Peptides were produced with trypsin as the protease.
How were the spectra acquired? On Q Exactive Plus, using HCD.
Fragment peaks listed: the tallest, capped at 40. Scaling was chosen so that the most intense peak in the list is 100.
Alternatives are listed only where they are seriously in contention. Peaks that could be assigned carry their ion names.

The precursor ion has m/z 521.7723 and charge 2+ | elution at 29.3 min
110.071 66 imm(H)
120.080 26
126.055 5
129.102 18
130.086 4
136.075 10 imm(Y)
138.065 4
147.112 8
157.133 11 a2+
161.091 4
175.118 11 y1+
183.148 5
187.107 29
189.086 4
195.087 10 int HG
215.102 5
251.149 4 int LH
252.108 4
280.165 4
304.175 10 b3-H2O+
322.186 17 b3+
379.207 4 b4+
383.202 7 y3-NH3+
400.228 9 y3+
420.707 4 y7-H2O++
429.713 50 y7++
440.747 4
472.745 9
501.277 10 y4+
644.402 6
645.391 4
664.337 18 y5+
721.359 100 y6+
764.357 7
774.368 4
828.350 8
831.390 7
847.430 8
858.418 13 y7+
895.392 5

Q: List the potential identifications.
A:
1. ALHGYTPQR - 99%

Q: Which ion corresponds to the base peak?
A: m/z 721.359: y6+, the last 6 residues (GYTPQR), charge 1+.

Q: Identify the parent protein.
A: Pyruvate dehydrogenase E1 component (VC_2414, Q9KPF4), residues 458 to 466.

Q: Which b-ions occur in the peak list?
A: b3 and b4.